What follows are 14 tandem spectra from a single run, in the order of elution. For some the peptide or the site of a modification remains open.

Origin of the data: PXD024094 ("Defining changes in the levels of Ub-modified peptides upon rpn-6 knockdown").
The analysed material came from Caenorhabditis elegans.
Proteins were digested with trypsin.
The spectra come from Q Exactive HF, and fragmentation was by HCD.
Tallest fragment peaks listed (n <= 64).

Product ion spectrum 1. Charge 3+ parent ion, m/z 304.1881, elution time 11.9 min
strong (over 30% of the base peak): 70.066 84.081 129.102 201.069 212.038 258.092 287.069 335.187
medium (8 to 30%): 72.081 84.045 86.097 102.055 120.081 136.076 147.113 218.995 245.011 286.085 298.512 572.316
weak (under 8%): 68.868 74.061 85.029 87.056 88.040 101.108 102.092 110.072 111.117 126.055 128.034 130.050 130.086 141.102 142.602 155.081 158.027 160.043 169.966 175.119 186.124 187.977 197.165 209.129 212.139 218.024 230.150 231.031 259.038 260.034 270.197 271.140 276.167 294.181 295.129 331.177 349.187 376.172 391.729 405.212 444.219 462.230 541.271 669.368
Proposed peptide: KLPGDRPK
Reliability: outside chance, 35%
Close rivals: another sequence or form, favoured, 65%
What each peak is:
K-NH3 immonium 84.081
P immonium 70.066
y(1)-H2O 129.102
y(6)^2+ 335.187
L/I immonium 86.097
y(1) 147.113
y(5) 572.316
parent-NH3^3+ 298.512
y(1)-NH3 130.086
D immonium 88.040
y(1)^2+ 74.061
y(6) 669.368
y(7)^2+ 391.729
a(1) 101.108

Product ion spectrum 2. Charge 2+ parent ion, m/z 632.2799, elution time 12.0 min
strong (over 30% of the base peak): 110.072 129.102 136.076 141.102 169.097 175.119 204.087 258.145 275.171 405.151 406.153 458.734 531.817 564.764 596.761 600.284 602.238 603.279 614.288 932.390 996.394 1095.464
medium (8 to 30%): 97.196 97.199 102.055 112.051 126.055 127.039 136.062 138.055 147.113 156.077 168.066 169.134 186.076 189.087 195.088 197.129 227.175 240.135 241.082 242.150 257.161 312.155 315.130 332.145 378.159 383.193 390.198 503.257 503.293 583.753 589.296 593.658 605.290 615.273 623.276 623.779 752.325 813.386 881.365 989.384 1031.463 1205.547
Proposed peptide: APVDEM(+15.99)SQDQK
Reliability: secure, 99%
Share of listed intensity explained: 50%
Cleavage: one end was not made by the enzyme
What each peak is:
b(2) 169.097
y(10)^2+ 596.761
a(2) 141.102
y(1)-H2O 129.102
y(8) 996.394
y(2) 275.171
y(2)-NH3 258.145
y(9) 1095.464
parent-CH4SO^2+ 600.284
y(10)-CH4SO^2+ 564.764
y(8)-CH4SO 932.390
y(1) 147.113
int. PVD 312.155
E immonium 102.055
y(7) 881.365
y(6) 752.325
y(9)-CH4SO 1031.463
y(3) 390.198
b(9) 989.384
b(4) 383.193
parent-H2O^2+ isotope 623.779
y(2)-H2O 257.161
y(5) 605.290
parent-H2O^2+ 623.276

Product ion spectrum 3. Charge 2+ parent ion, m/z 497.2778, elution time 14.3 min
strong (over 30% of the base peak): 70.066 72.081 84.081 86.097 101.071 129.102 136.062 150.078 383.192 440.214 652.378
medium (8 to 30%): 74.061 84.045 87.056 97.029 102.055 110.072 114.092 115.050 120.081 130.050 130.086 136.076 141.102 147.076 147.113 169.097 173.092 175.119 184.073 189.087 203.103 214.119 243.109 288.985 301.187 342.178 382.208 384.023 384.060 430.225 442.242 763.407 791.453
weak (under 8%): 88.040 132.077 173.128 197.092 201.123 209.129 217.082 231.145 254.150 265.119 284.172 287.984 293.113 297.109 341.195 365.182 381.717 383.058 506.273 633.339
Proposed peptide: VNQPITGHK
Reliability: secure, 99%
Share of listed intensity explained: 50%
Cleavage: one end was not made by the enzyme
What each peak is:
K-NH3 immonium 84.081
V immonium 72.081
y(6) 652.378
L/I immonium 86.097
y(1)-H2O 129.102
P immonium 70.066
Q immonium 101.071
H immonium 110.072
b(2) 214.119
Q-NH3 immonium 84.045
N immonium 87.056
y(1) 147.113
y(7)-NH3^2+ 382.208
y(7)-NH3 763.407
y(4) 442.242
b(3) 342.178
T immonium 74.061
y(1)-NH3 130.086
y(7)-H2O^2+ 381.717
b(2)-NH3 197.092
y(2) 284.172
y(3) 341.195
int. PITGH 506.273

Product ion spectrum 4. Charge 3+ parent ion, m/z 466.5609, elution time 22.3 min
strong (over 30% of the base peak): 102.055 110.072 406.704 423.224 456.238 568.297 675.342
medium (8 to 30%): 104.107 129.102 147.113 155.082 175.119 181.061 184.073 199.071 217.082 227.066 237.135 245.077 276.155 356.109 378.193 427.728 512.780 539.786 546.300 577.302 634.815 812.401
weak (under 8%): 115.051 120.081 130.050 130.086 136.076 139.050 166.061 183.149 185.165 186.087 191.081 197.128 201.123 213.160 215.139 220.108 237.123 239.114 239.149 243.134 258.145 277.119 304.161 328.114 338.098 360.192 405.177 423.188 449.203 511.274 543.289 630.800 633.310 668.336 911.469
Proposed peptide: EDELVHEK(+114.04)ER
Reliability: secure, 99%
Share of listed intensity explained: 57%
Cleavage: one end was not made by the enzyme
What each peak is:
y(5)^2+ 406.704
y(6)^2+ 456.238
a(1) 102.055
H immonium 110.072
y(4) 675.342
y(8)-H2O^2+ 568.297
b(2)-H2O 227.066
y(5) 812.401
y(7)^2+ 512.780
y(8)^2+ 577.302
y(3) 546.300
b(3)-H2O 356.109
int. VH 237.135
y(9)^2+ 634.815
y(1) 175.119
b(2) 245.077
a(2) 217.082
int. LV-CO 185.165
y(2) 304.161
int. EL 243.134
y(6) 911.469
int. EL-CO 215.139
int. LV 213.160

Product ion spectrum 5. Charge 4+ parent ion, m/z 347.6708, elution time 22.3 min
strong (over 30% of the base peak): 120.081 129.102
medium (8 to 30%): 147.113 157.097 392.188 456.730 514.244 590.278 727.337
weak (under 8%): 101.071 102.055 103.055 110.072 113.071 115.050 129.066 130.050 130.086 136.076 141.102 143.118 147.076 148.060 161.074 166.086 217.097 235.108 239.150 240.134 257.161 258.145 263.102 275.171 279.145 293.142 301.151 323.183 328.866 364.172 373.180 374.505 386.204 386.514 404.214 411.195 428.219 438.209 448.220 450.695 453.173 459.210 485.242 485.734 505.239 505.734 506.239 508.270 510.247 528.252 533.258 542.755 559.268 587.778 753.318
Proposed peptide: GVFDK(+114.04)HGEEQK
Reliability: secure, 99%
Share of listed intensity explained: 65%
Cleavage: one end was not made by the enzyme
What each peak is:
a(2) 129.102
F immonium 120.081
y(5) 590.278
b(2) 157.097
y(6) 727.337
y(1) 147.113
H immonium 110.072
y(1)-NH3 130.086
y(2)-NH3 258.145
int. FD 263.102
y(2) 275.171
y(8)^2+ 542.755
y(2)-H2O 257.161
int. FD-CO 235.108
E immonium 102.055
Q immonium 101.071
y(6)^2+ 364.172
y(9)^3+ 411.195
y(3)-H2O 386.204
int. FDK(+114.04) 505.239
y(7)^2+ 485.242
int. HGEE 453.173
y(3) 404.214
y(4) 533.258

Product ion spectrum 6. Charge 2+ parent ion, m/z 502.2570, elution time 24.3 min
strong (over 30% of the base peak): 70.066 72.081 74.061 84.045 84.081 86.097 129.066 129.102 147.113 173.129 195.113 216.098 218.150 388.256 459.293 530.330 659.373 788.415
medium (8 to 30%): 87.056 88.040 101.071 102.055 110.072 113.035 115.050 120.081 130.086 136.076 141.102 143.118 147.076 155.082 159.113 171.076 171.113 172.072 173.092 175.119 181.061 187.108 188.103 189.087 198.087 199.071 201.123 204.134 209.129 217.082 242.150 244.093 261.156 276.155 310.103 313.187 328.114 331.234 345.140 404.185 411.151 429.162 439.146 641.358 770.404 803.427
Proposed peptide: TNEEAAGLAK
Reliability: secure, 99%
Share of listed intensity explained: 68%
Cleavage: one end was not made by the enzyme
What each peak is:
a(1) 74.061
b(2) 216.098
y(6) 530.330
K-NH3 immonium 84.081
y(8) 788.415
L/I immonium 86.097
y(1)-H2O 129.102
y(7) 659.373
y(1) 147.113
y(5) 459.293
y(2) 218.150
int. AG 129.066
y(4) 388.256
E-H2O immonium 84.045
b(2)-NH3 199.071
N immonium 87.056
b(3)-NH3 328.114
E immonium 102.055
y(1)-NH3 130.086
a(2) 188.103
b(3) 345.140
y(2)-NH3 201.123
int. NE 244.093
int. AG-CO 101.071
b(2)-H2O 198.087
y(7)-H2O 641.358
int. GL 171.113
y(3) 331.234
int. AAGL 313.187
int. GL-CO 143.118
int. AGL 242.150
y(8)-H2O 770.404

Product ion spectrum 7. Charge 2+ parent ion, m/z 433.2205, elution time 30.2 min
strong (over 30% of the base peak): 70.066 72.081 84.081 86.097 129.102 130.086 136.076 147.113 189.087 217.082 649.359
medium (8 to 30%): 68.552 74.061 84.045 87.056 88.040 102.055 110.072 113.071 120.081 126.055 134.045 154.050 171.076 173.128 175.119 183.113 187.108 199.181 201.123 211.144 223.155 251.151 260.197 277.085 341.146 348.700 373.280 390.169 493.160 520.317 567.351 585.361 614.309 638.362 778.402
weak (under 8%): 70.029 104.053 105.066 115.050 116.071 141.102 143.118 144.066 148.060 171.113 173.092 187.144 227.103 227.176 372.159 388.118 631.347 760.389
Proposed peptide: SEEM(+15.99)IIK
Reliability: secure, 99%
Share of listed intensity explained: 52%
Cleavage: one end was not made by the enzyme
What each peak is:
L/I immonium 86.097
a(2) 189.087
K-NH3 immonium 84.081
y(1) 147.113
y(5) 649.359
b(2) 217.082
y(1)-H2O 129.102
y(1)-NH3 130.086
y(5)-CH4SO 585.361
y(2) 260.197
E immonium 102.055
E-H2O immonium 84.045
b(4) 493.160
y(3) 373.280
y(4) 520.317
y(6) 778.402
int. EM(+15.99)I 390.169
int. EM(+15.99)I-H2O 372.159
y(5)-H2O 631.347
M immonium 104.053
y(6)-H2O 760.389

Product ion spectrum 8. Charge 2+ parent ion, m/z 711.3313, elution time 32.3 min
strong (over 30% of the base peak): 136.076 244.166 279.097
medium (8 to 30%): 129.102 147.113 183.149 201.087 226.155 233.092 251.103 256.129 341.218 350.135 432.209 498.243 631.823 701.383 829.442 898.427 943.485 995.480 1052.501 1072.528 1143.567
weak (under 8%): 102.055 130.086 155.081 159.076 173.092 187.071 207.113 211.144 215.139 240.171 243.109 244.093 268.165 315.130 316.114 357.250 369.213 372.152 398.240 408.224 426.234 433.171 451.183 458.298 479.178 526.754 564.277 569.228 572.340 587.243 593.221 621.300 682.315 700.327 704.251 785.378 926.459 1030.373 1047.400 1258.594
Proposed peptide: YDAENQENTIPK
Reliability: secure, 99%
Share of listed intensity explained: 71%
Cleavage: one end was not made by the enzyme
What each peak is:
y(2) 244.166
Y immonium 136.076
b(2) 279.097
y(8) 943.485
a(2) 251.103
b(3) 350.135
int. IP-CO 183.149
y(1) 147.113
y(1)-H2O 129.102
y(2)-H2O 226.155
y(10) 1143.567
y(6) 701.383
y(9) 1072.528
y(7) 829.442
int. AE 201.087
y(11) 1258.594
y(5) 572.340
y(3) 357.250
int. NTIP 426.234
b(4) 479.178
int. AE-CO 173.092
int. TI 215.139
b(6)-NH3 704.251
int. DA 187.071
y(1)-NH3 130.086
int. IP 211.144
int. DAE 316.114
b(5) 593.221
int. NQ 243.109
y(8)-NH3 926.459
y(4) 458.298
a(4) 451.183
b(9)-H2O 1047.400
int. DA-CO 159.076
int. EN 244.093
int. AEN 315.130
int. ENQ 372.152
E immonium 102.055

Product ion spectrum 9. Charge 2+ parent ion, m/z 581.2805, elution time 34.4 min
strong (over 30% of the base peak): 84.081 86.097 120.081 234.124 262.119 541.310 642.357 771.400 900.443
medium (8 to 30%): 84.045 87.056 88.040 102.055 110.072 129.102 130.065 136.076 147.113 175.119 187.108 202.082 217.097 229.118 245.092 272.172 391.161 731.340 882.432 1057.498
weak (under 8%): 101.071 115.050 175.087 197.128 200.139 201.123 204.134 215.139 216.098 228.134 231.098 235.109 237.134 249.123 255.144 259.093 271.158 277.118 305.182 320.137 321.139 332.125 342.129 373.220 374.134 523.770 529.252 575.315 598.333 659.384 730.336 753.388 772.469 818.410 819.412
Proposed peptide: NFEETPATPR
Reliability: secure, 99%
Share of listed intensity explained: 61%
Cleavage: one end was not made by the enzyme
What each peak is:
a(2) 234.124
y(5) 541.310
y(8) 900.443
y(7) 771.400
b(2) 262.119
F immonium 120.081
y(6) 642.357
b(3) 391.161
E immonium 102.055
y(2) 272.172
y(1) 175.119
b(2)-NH3 245.092
y(8)-H2O 882.432
a(1) 87.056
E-H2O immonium 84.045
y(5)^2+ 271.158
int. FE 277.118
y(7)-H2O 753.388
int. FE-CO 249.123
int. EE 259.093
b(3)-NH3 374.134
int. ET 231.098
y(3) 373.220
y(2)-NH3 255.144

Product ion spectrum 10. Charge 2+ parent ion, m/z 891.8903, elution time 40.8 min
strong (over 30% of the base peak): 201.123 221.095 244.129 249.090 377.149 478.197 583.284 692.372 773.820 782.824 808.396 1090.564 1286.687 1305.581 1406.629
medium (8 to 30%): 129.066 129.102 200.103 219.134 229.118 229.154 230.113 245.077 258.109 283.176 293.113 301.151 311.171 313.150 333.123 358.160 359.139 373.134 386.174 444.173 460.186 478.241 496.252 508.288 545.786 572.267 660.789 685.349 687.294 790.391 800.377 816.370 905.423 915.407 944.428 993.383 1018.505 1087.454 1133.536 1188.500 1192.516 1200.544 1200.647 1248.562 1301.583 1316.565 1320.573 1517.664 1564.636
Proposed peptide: M(+15.99)TQTGDDLDKAQEDLS
Reliability: secure, 99%
Share of listed intensity explained: 54%
Cleavage: one end was not made by the enzyme
What each peak is:
b(2) 249.090
y(13) 1406.629
b(3) 377.149
y(12) 1305.581
b(14)^2+ 782.824
b(4) 478.197
int. DK 244.129
b(14)-H2O^2+ 773.820
y(2)-H2O 201.123
a(2) 221.095
int. TQ 230.113
b(11) 1192.516
y(7) 790.391
b(12) 1320.573
b(3)-H2O 359.139
y(8) 905.423
b(4)-H2O 460.186
int. DL 229.118
y(2) 219.134
y(14)-NH3 1517.664
y(10) 1133.536
y(9) 1018.505
y(11) 1248.562
int. ED 245.077
b(9) 993.383
b(3)-CH4SO 313.150
b(12)^2+ 660.789
b(14) 1564.636
int. QED 373.134
int. AQ 200.103
int. EDL 358.160
int. AQED 444.173
int. QE 258.109

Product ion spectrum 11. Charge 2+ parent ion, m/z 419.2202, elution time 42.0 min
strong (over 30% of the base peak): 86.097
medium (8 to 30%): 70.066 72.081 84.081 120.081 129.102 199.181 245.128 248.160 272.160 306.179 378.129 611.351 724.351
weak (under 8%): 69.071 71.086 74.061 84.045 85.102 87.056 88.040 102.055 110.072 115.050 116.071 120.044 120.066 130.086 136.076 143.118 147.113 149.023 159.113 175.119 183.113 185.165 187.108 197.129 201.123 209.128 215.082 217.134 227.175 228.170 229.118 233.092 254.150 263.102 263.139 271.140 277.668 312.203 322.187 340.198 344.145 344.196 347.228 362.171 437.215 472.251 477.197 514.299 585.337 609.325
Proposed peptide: IDDFVKT
Reliability: probable, 85%
Close rivals: another sequence or form, outside chance, 15%
Share of listed intensity explained: 50%
Cleavage: one end was not made by the enzyme
What each peak is:
L/I immonium 86.097
K-NH3 immonium 84.081
V immonium 72.081
F immonium 120.081
y(2) 248.160
int. DDF 378.129
y(6) 724.351
a(2) 201.123
b(2) 229.118
int. VK 228.170
int. DF 263.102
y(5) 609.325
y(1) 120.066
D immonium 88.040
int. DDFV 477.197
T immonium 74.061
y(1)-H2O 102.055
y(3) 347.228
b(3) 344.145
int. DFV 362.171

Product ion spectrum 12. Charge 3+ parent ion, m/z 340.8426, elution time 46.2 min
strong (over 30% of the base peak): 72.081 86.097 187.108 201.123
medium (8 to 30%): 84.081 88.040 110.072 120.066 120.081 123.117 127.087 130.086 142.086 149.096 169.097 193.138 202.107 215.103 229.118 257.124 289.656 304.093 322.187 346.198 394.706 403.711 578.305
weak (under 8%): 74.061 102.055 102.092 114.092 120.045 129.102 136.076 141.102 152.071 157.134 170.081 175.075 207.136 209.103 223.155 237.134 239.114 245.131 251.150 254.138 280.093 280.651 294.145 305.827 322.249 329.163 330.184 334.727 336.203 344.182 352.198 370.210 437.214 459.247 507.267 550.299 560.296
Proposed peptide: DVDLAHIHT
Reliability: secure, 99%
Share of listed intensity explained: 68%
Cleavage: one end was not made by the enzyme
What each peak is:
a(2) 187.108
int. DL-CO 201.123
V immonium 72.081
L/I immonium 86.097
H immonium 110.072
a(1) 88.040
y(2) 257.124
y(7)^2+ 403.711
y(5) 578.305
int. DL 229.118
y(5)^2+ 289.656
y(1) 120.066
y(7)-H2O^2+ 394.706
b(2) 215.103
int. LAH 322.187
y(6)^2+ 346.198
y(4) 507.267
y(2)-H2O 239.114
int. HI 251.150
T immonium 74.061
y(4)^2+ 254.138
int. AH 209.103
int. DLAH 437.214
y(3) 370.210
int. AHIH 459.247
y(5)-H2O 560.296
int. HI-CO 223.155
y(5)-H2O^2+ 280.651
y(3)-H2O 352.198
y(1)-H2O 102.055
y(4)-H2O^2+ 245.131

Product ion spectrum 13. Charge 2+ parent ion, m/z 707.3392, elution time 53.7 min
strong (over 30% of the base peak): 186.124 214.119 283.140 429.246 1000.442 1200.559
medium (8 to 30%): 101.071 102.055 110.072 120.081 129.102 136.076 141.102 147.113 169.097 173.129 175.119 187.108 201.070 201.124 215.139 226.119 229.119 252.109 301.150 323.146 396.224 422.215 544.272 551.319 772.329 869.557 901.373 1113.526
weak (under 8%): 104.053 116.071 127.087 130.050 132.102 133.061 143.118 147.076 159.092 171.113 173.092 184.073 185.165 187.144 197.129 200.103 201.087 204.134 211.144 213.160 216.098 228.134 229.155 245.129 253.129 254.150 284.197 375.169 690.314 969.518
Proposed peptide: NVSIVEC(+125.05)DPQGK
Reliability: secure, 99%
Share of listed intensity explained: 61%
Cleavage: one end was not made by the enzyme
What each peak is:
a(2) 186.124
y(4) 429.246
b(2) 214.119
y(10) 1200.559
y(8) 1000.442
b(3)-H2O 283.140
y(7) 901.373
y(1)-H2O 129.102
int. SI 201.124
int. SI-CO 173.129
y(6) 772.329
b(3) 301.150
b(4)-H2O 396.224
E immonium 102.055
int. PQ 226.119
Q immonium 101.071
y(9) 1113.526
int. VE 229.119
y(2)-NH3 187.108
y(1) 147.113
y(5) 544.272
int. IV-CO 185.165
y(2) 204.134
int. IV 213.160

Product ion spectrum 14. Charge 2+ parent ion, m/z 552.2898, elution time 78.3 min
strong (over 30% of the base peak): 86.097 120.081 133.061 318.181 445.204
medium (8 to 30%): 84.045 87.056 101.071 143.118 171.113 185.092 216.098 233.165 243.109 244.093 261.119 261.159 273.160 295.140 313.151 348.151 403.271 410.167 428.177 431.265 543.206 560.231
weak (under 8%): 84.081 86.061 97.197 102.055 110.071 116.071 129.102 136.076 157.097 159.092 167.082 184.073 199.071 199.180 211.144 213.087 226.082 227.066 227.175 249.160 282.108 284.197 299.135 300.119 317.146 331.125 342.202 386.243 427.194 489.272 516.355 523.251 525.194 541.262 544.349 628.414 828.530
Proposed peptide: GLFIIDPSQN
Reliability: secure, 99%
Share of listed intensity explained: 86%
Cleavage: one end was not made by the enzyme
What each peak is:
F immonium 120.081
b(3) 318.181
y(1) 133.061
L/I immonium 86.097
y(4) 445.204
b(4) 431.265
a(2) 143.118
y(4)-NH3 428.177
y(5) 560.231
int. LF-CO 233.165
b(2) 171.113
y(2) 261.119
y(2)-H2O 243.109
y(2)-NH3 244.093
Q immonium 101.071
int. SQ 216.098
int. LF 261.159
a(4) 403.271
int. PSQ 313.151
int. PS 185.092
int. PSQ-H2O 295.140
Q-NH3 immonium 84.045
N immonium 87.056
y(3) 348.151
y(5)-NH3 543.206
int. DP 213.087
int. DPS 300.119
y(3)-NH3 331.125
int. FIID 489.272
int. DPS-H2O 282.108
a(5) 516.355
int. II-CO 199.180
y(4)-H2O 427.194
int. IID 342.202
int. II 227.175
b(5) 544.349
int. PS-H2O 167.082
int. PS-CO 157.097